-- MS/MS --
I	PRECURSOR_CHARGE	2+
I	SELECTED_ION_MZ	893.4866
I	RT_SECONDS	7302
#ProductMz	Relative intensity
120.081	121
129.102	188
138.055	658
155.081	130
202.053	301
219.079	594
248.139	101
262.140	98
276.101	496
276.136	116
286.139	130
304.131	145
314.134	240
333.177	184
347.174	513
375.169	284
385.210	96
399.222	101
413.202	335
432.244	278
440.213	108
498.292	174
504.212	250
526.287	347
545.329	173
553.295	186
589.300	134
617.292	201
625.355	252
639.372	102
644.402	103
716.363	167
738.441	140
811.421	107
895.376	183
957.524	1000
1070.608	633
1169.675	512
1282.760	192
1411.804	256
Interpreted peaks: 129.10 y1-H2O, 155.08 b2-CH4SO, 219.08 b2, 262.14 y2, 276.10 b3, 286.14 internal GVE, 304.13 internal M(ox)GV, 314.13 internal PTD, 333.18 y3, 347.17 a4, 375.17 b4, 399.22 internal GVEI, 413.20 internal PTDV, 432.24 y4, 440.21 b5-CH4SO, 504.21 b5, 526.29 internal PTDVI, 545.33 y5, 553.30 b6-CH4SO, 589.30 a6, 617.29 b6, 625.36 internal PTDVIV, 644.40 y6, 716.36 b7, 957.52 y9, 1070.61 y10, 1169.68 y11, 1282.76 y12, 1411.80 y13
Candidate: AM(ox)GVEIVLPTDVIVADK
Confidence: 99%
Other candidates: nothing close
PTMs: oxidation on M2 | Elemental formula: C79H136N18O26S | Calculated monoisotopic mass: 1784.9594 Da | Intensity explained: 80% | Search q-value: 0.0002 | From protein: Phosphoglycerate kinase (D9Q98_003661, A0A9D4TT17) | Organism: Chlorella vulgaris | Measured neutral mass: 1784.959 Da | Order not fixed by the main ion series: A1-M2, P9-D11, D16-K17

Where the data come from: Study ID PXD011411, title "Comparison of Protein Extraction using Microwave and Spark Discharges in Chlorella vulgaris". Sample organism: Chlorella vulgaris. The sample: material: whole cells; treatment: spark discharge; extract: pellet; time: directly processed. Protein cleavage by trypsin. Instrument: Q Exactive, HCD.